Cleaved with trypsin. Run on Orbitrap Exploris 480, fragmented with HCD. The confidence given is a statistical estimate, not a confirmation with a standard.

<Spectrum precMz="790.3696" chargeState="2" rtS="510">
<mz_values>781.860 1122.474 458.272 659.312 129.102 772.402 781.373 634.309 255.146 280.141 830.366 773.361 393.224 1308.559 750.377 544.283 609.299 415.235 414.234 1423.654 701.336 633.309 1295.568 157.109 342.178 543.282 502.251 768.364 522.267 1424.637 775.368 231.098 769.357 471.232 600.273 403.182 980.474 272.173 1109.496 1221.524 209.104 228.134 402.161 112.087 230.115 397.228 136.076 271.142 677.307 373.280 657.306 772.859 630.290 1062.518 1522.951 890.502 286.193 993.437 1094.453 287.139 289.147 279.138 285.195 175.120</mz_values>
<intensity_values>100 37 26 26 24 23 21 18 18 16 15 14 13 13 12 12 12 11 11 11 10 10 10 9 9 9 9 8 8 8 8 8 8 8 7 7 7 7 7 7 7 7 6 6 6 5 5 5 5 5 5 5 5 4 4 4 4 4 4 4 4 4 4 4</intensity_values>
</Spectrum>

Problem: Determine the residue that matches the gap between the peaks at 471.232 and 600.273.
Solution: The gap comes to 129.041. The residue that fits is glutamate (E), residue mass 129.043.

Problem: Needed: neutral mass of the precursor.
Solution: It comes to 1578.725 Da, via (m/z − 1.00728) × 2.

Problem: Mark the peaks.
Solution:
112.087,R-17 immonium
136.076,Y immonium
157.109,y(1)-18
175.120,y(1)
231.098,internal ET
255.146,y(2)-17
272.173,y(2)
342.178,y(3)-17
458.272,y(4)
471.232,b(4)
600.273,b(5)
750.377,y(6)
781.373,prec-18(2+)
781.860,prec-17(2+)
830.366,b(7)
980.474,y(8)
993.437,b(8)
1109.496,y(9)
1122.474,b(9)
1221.524,b(10)
1295.568,y(11)
1308.559,b(11)
1423.654,y(12)

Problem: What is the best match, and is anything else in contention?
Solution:
1) RQGEETEYEVSPR 99%

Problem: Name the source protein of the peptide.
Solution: S-layer homology domain-containing protein (SAMN02745219_02941, A0A1M6KQ64, Desulfofundulus thermosubterraneus), residues 388 to 400.

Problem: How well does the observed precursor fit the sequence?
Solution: Against the calculated m/z of 790.3710, the error is -1.8 ppm.

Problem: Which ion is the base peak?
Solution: m/z 781.860 = prec-17(2+); the whole peptide after loss of ammonia.